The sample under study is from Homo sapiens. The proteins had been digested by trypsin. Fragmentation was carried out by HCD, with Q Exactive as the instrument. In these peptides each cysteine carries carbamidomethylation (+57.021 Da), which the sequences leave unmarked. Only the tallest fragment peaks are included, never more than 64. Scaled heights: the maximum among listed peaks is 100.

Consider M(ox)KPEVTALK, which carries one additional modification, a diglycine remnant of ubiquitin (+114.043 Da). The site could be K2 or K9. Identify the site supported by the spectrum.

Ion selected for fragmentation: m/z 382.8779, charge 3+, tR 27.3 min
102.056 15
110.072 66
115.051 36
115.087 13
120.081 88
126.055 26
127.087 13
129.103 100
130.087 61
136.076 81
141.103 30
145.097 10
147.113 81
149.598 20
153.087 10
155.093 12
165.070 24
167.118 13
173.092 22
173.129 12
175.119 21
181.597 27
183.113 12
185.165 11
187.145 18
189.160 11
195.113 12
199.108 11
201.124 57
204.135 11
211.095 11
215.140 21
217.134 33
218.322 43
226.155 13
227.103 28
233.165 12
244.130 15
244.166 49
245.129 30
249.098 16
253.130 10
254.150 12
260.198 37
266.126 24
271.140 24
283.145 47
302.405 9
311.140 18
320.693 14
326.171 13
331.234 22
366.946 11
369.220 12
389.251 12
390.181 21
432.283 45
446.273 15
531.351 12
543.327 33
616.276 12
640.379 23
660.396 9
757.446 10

The fragment evidence, y1 at 147.113, y2 at 260.198 and y4 at 432.283, agrees with K2 but not with K9. Modified at K2: M(ox)K(gg)PEVTALK.

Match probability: 99%
Interpreted peaks:
- y1, 147.113
- y2, 260.198
- y3, 331.234
- y4, 432.283
- y5, 531.351
- y6, 660.396
- y7, 757.446
- b2, 390.181
- b4, 616.276
- y1-H2O, 129.103
- y1-NH3, 130.087
- imm. E, 102.056